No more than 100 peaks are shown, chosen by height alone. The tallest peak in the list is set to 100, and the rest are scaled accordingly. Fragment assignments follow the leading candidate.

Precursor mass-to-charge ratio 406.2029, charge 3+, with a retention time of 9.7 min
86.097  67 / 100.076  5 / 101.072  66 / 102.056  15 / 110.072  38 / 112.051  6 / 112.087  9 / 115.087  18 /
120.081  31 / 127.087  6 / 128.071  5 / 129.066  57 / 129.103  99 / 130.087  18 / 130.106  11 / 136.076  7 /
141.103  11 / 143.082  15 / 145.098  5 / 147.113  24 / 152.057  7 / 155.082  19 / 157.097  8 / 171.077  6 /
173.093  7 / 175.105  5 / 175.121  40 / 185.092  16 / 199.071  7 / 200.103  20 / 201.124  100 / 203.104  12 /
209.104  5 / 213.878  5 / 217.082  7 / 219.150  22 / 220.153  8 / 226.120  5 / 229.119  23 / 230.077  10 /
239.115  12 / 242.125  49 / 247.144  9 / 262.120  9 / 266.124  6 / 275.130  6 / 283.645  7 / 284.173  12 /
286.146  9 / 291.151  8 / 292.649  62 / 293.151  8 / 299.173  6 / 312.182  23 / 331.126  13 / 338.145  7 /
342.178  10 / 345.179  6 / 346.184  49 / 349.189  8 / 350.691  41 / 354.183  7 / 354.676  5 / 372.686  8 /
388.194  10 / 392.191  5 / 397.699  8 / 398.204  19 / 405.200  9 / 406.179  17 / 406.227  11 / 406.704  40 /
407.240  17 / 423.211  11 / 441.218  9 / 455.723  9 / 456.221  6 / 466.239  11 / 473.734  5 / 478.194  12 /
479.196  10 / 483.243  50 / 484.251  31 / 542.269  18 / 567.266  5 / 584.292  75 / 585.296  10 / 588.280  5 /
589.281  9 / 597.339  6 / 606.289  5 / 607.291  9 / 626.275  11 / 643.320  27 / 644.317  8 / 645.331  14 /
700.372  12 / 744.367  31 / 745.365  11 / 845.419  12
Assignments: 101.07 [a2], 102.06 [immonium E], 110.07 [immonium H], 112.09 [immonium R-NH3], 129.07 [b2], 175.12 [y1], 200.10 [b3], 312.18 [y2], 345.18 [internal AATT], 354.18 [b5-H2O], 372.69 [y6^2+], 405.20 [internal TTTT], 423.21 [y7^2+], 441.22 [y3], 473.73 [y8^2+], 542.27 [y4], 643.32 [y5], 744.37 [y6], 745.37 [y6 isotope], 845.42 [y7]
Assignment: GAAATTTTTEHR (99%)
PTMs: none; Precursor mass error: +2.0 ppm; Matched intensity: 24%; Cleavages seen: 10 of 11; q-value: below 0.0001; From protein: Serine/threonine-protein kinase WNK1 (WNK1, Q9H4A3); Protein positions: 67-78; Protein's organism: Homo sapiens; Observed mass: 1215.587 Da; Stretches of unproven order: G1-A2

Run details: The sample under study is from Homo sapiens. Peptides were generated by digestion with trypsin. How were the ions fragmented? By HCD.